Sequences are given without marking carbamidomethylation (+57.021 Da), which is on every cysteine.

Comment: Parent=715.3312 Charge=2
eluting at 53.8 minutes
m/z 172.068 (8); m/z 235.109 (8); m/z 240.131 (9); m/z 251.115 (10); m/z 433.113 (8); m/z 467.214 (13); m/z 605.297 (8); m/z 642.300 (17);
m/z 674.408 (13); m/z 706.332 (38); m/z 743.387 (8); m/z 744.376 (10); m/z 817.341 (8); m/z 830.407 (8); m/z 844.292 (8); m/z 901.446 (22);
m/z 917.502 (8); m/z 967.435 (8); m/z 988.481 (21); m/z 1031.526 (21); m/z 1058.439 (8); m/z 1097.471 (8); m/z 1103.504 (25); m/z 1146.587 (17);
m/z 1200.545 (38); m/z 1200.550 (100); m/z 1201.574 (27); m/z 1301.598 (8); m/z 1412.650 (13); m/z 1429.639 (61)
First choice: AGTPDSASYLYER, probability 0.99
Precursor error: -3.0 ppm | Backbone bonds with an ion: 7 of 12 | Taxon: Fasciola hepatica | Measured neutral mass: 1428.648 Da
Fragment matches: 642.300 y11-18^2, 706.332 precursor-18^2, 743.387 y5, 830.407 y6, 901.446 y7, 988.481 y8, 1103.504 y9, 1200.550 y10, 1301.598 y11

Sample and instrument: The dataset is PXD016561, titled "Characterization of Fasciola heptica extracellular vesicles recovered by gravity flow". The sample is from Fasciola hepatica. Sample conditions: material: extracellular vesicles from excretory-secretory products; time: adult stage, 5 h culture; extract: gravity flow dialysis isolation. The peptides result from digestion with trypsin.